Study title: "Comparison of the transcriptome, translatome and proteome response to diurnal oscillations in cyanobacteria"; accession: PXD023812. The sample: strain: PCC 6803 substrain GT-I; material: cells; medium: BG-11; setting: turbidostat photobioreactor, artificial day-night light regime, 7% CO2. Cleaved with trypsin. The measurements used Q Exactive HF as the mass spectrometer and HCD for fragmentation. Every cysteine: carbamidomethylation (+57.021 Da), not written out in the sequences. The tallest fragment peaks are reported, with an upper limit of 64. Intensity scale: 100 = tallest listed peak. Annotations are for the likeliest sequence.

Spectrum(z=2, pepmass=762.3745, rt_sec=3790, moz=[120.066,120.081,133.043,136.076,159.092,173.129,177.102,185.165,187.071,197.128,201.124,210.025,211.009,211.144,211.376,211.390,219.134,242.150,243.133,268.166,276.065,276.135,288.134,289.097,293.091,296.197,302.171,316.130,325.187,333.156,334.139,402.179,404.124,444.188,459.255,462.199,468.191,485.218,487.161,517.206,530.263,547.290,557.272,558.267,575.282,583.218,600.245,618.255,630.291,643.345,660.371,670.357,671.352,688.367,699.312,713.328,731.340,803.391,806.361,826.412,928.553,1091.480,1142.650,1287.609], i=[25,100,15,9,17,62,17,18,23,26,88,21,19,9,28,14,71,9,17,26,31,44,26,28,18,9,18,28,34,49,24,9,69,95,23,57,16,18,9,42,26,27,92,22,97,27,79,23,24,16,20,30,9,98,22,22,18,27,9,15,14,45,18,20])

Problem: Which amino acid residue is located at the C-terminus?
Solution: Threonine, i.e. T.

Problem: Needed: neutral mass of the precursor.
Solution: Result 1522.734 Da; calc: (m/z − 1.00728) × 2.

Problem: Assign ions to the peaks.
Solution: y(1) +T at 120.066, y(2) +V at 219.134, b(2) +EG at 187.071, b(3) +F at 334.139, b(4) +Q at 462.199, b(5) +L at 575.282, b(6) +I at 688.367, b(7) +D at 803.391, b(9) +CQ at 1091.480, y(2)-H2O at 201.124, y(3)-H2O at 302.171, b(3)-H2O at 316.130, b(4)-H2O at 444.188, b(5)-H2O at 557.272, b(6)-H2O at 670.357, b(11)-H2O at 1287.609, a(5) at 547.290, a(6) at 660.371, internal QL at 242.150, internal DC at 276.065, internal FQ at 276.135, internal CQ at 289.097, internal GFQ at 333.156, internal CQL at 402.179, internal DCQ at 404.124, internal IDCQ at 517.206, immonium F at 120.081, immonium C(cam) at 133.043

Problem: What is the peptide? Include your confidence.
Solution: EGFQLIDCQLTVT
ID confidence: 99%

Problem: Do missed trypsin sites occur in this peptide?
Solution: No missed sites.

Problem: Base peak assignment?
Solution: The ion at m/z 120.081 is immonium F, corresponding to the immonium ion of phenylalanine.

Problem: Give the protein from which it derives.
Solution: Ferric uptake regulation protein (fur, P74739), residues 125 to 137.